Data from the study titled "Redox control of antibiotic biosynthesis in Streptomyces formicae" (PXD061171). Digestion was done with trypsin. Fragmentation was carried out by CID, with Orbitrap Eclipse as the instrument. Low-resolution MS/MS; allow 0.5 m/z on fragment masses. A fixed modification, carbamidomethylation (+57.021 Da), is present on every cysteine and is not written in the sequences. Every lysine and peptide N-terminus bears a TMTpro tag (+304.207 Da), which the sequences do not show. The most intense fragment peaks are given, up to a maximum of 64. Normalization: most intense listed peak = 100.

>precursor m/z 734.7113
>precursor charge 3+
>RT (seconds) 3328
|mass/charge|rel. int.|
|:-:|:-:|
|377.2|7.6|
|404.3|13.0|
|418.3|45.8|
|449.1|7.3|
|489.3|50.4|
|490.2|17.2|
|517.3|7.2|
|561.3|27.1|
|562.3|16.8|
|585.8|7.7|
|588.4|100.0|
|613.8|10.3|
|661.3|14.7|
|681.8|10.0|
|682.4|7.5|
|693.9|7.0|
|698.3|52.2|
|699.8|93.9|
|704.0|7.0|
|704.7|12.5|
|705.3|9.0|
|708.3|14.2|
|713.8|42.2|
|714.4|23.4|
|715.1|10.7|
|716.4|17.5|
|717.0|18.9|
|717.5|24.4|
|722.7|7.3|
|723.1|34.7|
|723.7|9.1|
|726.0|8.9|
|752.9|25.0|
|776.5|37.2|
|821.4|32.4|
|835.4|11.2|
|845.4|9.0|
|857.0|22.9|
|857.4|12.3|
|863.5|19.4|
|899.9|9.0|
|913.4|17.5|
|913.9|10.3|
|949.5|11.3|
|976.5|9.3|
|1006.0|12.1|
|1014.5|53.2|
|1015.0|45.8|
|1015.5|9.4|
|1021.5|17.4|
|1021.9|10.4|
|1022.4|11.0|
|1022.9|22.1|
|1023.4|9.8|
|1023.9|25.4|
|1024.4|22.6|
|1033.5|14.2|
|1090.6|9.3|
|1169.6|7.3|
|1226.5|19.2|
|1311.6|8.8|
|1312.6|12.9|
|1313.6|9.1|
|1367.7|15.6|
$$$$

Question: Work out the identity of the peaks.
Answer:
377.2: y3
490.2: y4
561.3: y5
698.3: y6
835.4: y7
418.3: y7^2+
949.5: y8
1169.6: y10
1226.5: y11
613.8: y11^2+
713.8: y13^2+
899.9: y17^2+
404.3: b1
776.5: b5
863.5: b6
976.5: b7
1033.5: b8
517.3: b8^2+
1090.6: b9
1367.7: b11
752.9: b12^2+
857.0: b14^2+
913.4: b15^2+
1014.5: b17^2+
845.4: b6-H2O
821.4: b13^2+ or y15^2+

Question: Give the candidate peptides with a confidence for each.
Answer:
1) VTGVDSLGGYNHHALSDR (confidence 99%)

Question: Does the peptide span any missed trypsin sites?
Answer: There are none.

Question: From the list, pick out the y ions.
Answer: y3, y4, y5, y6, y7, y8, y10, y11, y13 and y17.

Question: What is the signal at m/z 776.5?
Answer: The ion b5 gives the peak at m/z 776.5; it corresponds to the first 5 residues (VTGVD), charge 1+.

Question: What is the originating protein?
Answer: UDP-N-acetylglucosamine 1-carboxyvinyltransferase (murA, A0A291Q9L6), residues 224 to 241.